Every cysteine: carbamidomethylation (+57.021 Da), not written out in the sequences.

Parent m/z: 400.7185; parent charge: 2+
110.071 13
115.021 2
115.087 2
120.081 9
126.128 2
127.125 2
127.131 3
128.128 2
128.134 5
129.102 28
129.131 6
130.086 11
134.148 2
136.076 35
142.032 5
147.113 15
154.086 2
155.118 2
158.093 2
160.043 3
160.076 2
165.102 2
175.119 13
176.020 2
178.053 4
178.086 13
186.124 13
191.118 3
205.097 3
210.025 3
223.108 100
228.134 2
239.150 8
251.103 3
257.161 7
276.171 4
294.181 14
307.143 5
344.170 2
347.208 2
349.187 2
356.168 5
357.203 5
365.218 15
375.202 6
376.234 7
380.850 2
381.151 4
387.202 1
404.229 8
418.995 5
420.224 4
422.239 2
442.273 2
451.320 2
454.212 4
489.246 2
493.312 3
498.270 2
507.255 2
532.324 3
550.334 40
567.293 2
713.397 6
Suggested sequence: SYGKAFK
Match confidence: 0.99
PTMs: none | Formula: C38H57N9O10 | Monoisotopic mass: 799.4228 Da | Mass error: -0.5 ppm | Share of listed intensity explained: 67% | Protein: 2',3'-cyclic-nucleotide 3'-phosphodiesterase (Cnp, P16330) | Species: Mus musculus
Matched peaks: 120.08 is immonium F, 129.10 is y1-H2O, 130.09 is y1-NH3, 136.08 is immonium Y, 147.11 is y1, 186.12 is internal GK, 223.11 is a2, 251.10 is b2, 257.16 is internal GKA, 276.17 is y2-H2O, 294.18 is y2, 347.21 is y3-H2O, 349.19 is internal YGK, 357.20 is y6^2, 365.22 is y3, 404.23 is internal GKAF, 420.22 is internal YGKA, 489.25 is b5-H2O, 493.31 is y4, 507.26 is b5, 550.33 is y5, 713.40 is y6

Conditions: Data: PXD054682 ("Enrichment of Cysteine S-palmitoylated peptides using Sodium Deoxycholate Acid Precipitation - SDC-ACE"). Organisms in this study: Acyrthosiphon pisum and Mus musculus. Sample details: material: tissue membrane protein fraction (pooled TMT mix of six tissues); tmt channels: kidney, heart, brain, liver, brown adipose tissue, white adipose tissue (2 replicates each), tissue mixture; extract: SDC-ACE enriched de-palmitoylated peptides; method: TMTpro labelling, high pH RP fractionation, Orbitrap Exploris 480, HCD; fraction: high pH fraction 03. Digestion: trypsin. Peptide fragmentation: HCD.